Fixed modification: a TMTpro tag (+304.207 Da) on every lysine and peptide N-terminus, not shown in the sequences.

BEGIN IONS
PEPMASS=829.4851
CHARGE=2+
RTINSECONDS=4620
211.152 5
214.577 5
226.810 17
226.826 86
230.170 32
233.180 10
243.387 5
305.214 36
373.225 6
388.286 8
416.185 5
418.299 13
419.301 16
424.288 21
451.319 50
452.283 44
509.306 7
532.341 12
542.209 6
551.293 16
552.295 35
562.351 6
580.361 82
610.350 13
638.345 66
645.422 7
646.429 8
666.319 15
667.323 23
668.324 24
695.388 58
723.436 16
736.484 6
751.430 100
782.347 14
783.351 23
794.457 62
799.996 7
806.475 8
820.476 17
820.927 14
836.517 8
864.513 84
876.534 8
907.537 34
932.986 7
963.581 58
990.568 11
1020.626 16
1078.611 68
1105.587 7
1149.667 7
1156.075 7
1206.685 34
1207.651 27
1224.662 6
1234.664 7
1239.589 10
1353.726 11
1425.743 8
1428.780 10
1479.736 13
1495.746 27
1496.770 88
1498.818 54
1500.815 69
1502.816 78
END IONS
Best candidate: FGEIIVDEK (prob. 99%)
Modifications: only the fixed ones; Monoisotopic mass: 1656.9584 Da; Share of listed intensity explained: 52%; Protein match: Alkyl hydroperoxide reductase, subunit F (ahpF, Q6MK91); Residues: 469-477; Protein's organism: Bdellovibrio bacteriovorus
Annotated peaks: b4 (751.43) | b5 (864.51) | y2 (580.36) | b7 (1078.61) | b3 (638.35) | y4 (794.46) | y3 (695.39) | b6 (963.58) | y1 (451.32) | b1 (452.28) | cleaved tag (305.21) | y8 (1206.69) | y5 (907.54) | b8 (1207.65) | a1 (424.29) | parent-18^2 (820.48) | y6 (1020.63) | a4 (723.44) | a3 (610.35) | a5 (836.52) | y7 (1149.67) | b2 (509.31) | y2-18 (562.35)

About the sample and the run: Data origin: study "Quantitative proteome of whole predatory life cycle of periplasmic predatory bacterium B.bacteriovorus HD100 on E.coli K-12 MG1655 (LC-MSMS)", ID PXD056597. The analysed material came from Bdellovibrio bacteriovorus HD100. Experimental condition: strain: HD100 and K-12 MG1655; material: cell pellet; genotype: wild type; medium: Ca/HEPES buffer. Cleaved with trypsin. These spectra were measured on Orbitrap Fusion Lumos.